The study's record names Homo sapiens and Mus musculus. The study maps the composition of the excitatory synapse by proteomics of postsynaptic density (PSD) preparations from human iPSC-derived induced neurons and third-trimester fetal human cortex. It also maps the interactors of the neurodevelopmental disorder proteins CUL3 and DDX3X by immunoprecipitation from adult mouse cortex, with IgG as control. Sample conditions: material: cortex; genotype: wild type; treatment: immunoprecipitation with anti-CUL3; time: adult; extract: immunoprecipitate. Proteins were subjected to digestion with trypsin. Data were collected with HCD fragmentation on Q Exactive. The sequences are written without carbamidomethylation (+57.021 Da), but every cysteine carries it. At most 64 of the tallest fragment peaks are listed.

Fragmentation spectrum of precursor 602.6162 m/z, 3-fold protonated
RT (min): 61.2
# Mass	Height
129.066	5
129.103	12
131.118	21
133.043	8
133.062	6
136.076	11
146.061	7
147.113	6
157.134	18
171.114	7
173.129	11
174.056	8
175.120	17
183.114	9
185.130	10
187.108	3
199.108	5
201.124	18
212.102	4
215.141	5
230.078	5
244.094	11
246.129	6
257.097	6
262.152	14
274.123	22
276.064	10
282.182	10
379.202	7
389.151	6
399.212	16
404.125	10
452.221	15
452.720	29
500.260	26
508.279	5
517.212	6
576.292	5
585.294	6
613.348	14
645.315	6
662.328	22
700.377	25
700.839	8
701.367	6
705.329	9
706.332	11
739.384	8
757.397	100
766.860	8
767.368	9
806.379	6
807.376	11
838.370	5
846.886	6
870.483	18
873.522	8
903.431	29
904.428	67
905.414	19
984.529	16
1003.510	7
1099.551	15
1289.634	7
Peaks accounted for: 175.120 -> y1+; 262.152 -> y2+; 399.212 -> y3+; 500.260 -> y4+; 613.348 -> y5+; 700.377 -> y6+; 757.397 -> y7+; 379.202 -> y7++; 870.483 -> y8+; 984.529 -> y9+; 1099.551 -> y10+; 1289.634 -> y11+; 645.315 -> y11++; 766.860 -> y13++; 846.886 -> y14++; 274.123 -> b2+; 389.151 -> b3+; 517.212 -> b4+; 739.384 -> y7-H2O+; 700.839 -> y12-NH3++; 838.370 -> y14-NH3++; 246.129 -> a2+; 171.114 -> internal-LG; 173.129 -> internal-SL-CO; 183.114 -> internal-SL-H2O; 201.124 -> internal-SL; 215.141 -> internal-LT; 230.078 -> internal-DN; 244.094 -> internal-DQ; 276.064 -> internal-CD; 404.125 -> internal-CDQ; 133.043 -> imm C(cam); 767.368 -> y13++ isotope
Sequence: ICDQW[Trp->Kynurenin]DNLGSLTHSR, probability 90%
Monoisotopic mass: 1804.8162 Da; Precursor mass error: +5.8 ppm; Share of listed intensity explained: 54%; Bond coverage: 14 of 14; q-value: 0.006; Precursor neutral mass: 1804.827 Da